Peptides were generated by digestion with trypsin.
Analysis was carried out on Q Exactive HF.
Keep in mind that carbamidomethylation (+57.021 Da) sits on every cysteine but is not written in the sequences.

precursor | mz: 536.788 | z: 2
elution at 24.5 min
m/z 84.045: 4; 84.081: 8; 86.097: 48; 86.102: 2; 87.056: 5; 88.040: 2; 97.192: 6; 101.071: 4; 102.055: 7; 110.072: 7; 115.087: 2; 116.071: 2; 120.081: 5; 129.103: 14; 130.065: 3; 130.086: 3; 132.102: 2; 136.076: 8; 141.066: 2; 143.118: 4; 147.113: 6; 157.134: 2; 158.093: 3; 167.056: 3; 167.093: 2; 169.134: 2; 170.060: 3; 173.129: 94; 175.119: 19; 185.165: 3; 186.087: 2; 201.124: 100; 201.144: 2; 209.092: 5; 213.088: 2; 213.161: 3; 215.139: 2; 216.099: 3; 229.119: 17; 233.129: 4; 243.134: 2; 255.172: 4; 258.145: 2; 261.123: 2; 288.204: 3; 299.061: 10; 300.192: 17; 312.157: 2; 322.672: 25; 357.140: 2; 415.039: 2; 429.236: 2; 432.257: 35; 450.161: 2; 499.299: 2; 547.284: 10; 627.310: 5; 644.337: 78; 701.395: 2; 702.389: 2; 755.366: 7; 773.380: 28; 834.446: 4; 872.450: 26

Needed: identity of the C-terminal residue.
R, that is, arginine.

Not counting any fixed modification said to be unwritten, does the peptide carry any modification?
None to report.

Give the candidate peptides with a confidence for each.
SLVEPDGSIR [very high, 99%]

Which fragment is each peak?
immonium E-H2O 84.045 | immonium L/I 86.097 | immonium D 88.040 | immonium E 102.055 | y1-NH3 158.093 | a2 173.129 | y1 175.119 | LV-CO internal 185.165 | b2 201.124 | PD internal 213.088 | LV internal 213.161 | VE internal 229.119 | GSI internal 258.145 | y2 288.204 | b3 300.192 | y6++ 322.672 | PDGS internal 357.140 | b4 429.236 | y4 432.257 | y5 547.284 | y6-NH3 627.310 | y6 644.337 | y7-H2O 755.366 | y7 773.380 | y8 872.450

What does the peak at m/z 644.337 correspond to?
At m/z 644.337: y6, corresponding to the last 6 residues (PDGSIR), charge 1+.

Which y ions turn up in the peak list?
y1, y2, y4, y5, y6, y7 and y8.